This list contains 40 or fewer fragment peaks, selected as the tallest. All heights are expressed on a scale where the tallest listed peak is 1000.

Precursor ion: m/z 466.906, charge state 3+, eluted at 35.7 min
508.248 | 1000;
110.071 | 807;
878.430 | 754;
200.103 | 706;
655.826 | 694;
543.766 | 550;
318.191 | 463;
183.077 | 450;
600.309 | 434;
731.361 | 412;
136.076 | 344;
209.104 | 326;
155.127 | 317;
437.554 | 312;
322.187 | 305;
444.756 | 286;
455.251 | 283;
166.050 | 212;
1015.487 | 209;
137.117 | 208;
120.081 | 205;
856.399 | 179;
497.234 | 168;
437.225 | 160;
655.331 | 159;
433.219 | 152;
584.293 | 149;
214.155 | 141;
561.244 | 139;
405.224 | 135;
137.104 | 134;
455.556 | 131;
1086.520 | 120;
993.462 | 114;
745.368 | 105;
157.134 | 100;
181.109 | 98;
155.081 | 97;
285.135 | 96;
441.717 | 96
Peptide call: AQIAHFFEHYK[Label:13C(6)15N(2)]
Estimated probability: 99%
Modified residues: a heavy SILAC label on K11
Chemical formula: C61[13C]6H91N15[15N]2O16
Calculated mass: 1397.6972 Da
Explained intensity: 79%
Bond coverage: 9 of 10
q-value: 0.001
Source protein: Inorganic pyrophosphatase (ppa, P0A7B0)
Species: Escherichia coli
Residues whose order the peaks leave open: A1-Q2
Assigned peaks:
mz,ion
110.07,immonium H
120.08,immonium F
136.08,immonium Y
137.12,y1-H2O
155.13,y1
181.11,int AH-CO
183.08,b2-NH3
200.10,b2
209.10,int AH
285.14,int HF
318.19,y2
322.19,int IAH
455.25,y3
508.25,y7++
543.77,y8++
561.24,int HFFE
584.29,y4
600.31,y9++
655.33,y10-H2O++
655.83,y10-NH3++
731.36,y5
878.43,y6
1015.49,y7
1086.52,y8

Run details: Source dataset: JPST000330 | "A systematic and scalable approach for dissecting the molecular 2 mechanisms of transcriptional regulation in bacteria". Sampled organism(s): Escherichia coli. Digested with trypsin. Acquisition: HCD on LTQ Orbitrap Elite.